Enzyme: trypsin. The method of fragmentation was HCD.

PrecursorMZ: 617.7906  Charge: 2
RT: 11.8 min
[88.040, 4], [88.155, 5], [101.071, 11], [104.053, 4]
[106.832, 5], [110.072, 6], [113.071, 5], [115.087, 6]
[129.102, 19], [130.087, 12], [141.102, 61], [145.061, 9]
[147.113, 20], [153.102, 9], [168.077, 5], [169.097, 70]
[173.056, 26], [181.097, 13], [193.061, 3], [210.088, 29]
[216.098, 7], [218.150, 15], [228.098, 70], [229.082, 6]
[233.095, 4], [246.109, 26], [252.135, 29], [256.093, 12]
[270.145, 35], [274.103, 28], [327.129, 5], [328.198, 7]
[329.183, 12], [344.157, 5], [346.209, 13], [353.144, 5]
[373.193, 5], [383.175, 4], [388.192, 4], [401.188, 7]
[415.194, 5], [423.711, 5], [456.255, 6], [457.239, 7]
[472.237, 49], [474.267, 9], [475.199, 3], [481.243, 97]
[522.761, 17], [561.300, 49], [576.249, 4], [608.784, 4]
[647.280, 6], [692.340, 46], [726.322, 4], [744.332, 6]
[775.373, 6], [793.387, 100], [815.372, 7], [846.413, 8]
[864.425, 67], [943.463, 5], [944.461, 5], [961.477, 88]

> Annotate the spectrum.
* 88.040 = a1
* 101.071 = imm(Q)
* 104.053 = imm(M)
* 129.102 = y1-H2O
* 130.087 = y1-NH3
* 141.102 = PA-CO internal
* 145.061 = a2
* 147.113 = y1
* 169.097 = PA internal
* 173.056 = b2
* 216.098 = SQ internal
* 218.150 = y2
* 233.095 = TM internal
* 246.109 = a3
* 252.135 = TPA-H2O internal
* 256.093 = b3-H2O
* 270.145 = TPA internal
* 274.103 = b3
* 328.198 = y3-H2O
* 329.183 = y3-NH3
* 344.157 = SQQ internal
* 346.209 = y3
* 353.144 = b4-H2O
* 388.192 = y7-H2O^2+
* 401.188 = PATM internal
* 415.194 = SQQA internal
* 423.711 = y8-H2O^2+
* 456.255 = y4-H2O
* 457.239 = y4-NH3
* 472.237 = y9-H2O^2+
* 474.267 = y4
* 475.199 = MSQQ internal
* 481.243 = y9^2+
* 522.761 = y10-H2O^2+
* 561.300 = y5
* 608.784 = p-H2O^2+
* 692.340 = y6
* 775.373 = y7-H2O
* 793.387 = y7
* 846.413 = y8-H2O
* 864.425 = y8
* 943.463 = y9-H2O
* 944.461 = y9-H2O isotope
* 961.477 = y9

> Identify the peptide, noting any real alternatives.
DGTPATMSQQAK
ID confidence: 0.99

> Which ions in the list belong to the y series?
y1, y2, y3, y4, y5, y6, y7, y8 and y9.

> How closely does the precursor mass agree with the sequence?
Taking 617.7903 as the calculated m/z, the error equals +0.6 ppm.